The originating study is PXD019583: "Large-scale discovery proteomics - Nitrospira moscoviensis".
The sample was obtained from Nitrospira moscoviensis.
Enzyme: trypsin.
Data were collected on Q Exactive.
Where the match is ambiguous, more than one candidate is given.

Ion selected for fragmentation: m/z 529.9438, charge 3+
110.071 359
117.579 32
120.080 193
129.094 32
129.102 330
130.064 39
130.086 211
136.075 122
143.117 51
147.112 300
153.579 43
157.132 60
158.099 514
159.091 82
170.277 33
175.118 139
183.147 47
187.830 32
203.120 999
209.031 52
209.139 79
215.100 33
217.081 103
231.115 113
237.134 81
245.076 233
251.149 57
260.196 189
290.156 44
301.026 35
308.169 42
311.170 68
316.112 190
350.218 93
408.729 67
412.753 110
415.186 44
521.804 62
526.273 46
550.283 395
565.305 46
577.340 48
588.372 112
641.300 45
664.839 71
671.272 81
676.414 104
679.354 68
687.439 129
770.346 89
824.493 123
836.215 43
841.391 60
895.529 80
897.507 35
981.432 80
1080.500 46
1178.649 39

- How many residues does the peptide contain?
  It has 15 residues.

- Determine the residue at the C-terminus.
  It is lysine (K).

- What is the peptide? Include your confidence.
  MVDEAFAHVAASVLK (0.99)

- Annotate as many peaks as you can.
  y1 +K	147.112
y2 +L	260.196
y6	588.372
y7 +V	687.439
y8 +H	824.493
y8²⁺	412.753
y9 +A	895.529
y10²⁺ +F	521.804
y13²⁺ +DEA	679.354
b2 +MV	231.115
y1-H2O	129.102
y1-NH3	130.086
a2	203.120
internal HV-CO	209.139
internal VD	215.100
internal DE-CO	217.081
internal HV	237.134
internal DE	245.076
internal AHV	308.169
internal DEA	316.112
Imm-H	110.071
Imm-F	120.080

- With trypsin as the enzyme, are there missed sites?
  Count: 0.

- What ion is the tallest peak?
  It is a2 at m/z 203.120: the first 2 residues (MV), charge 1+, minus CO.

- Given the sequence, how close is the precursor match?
  Expected m/z 529.9448; deviation -1.9 ppm.

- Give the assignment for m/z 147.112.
  m/z 147.112 is labelled y1, which refers to the last residue (K), charge 1+.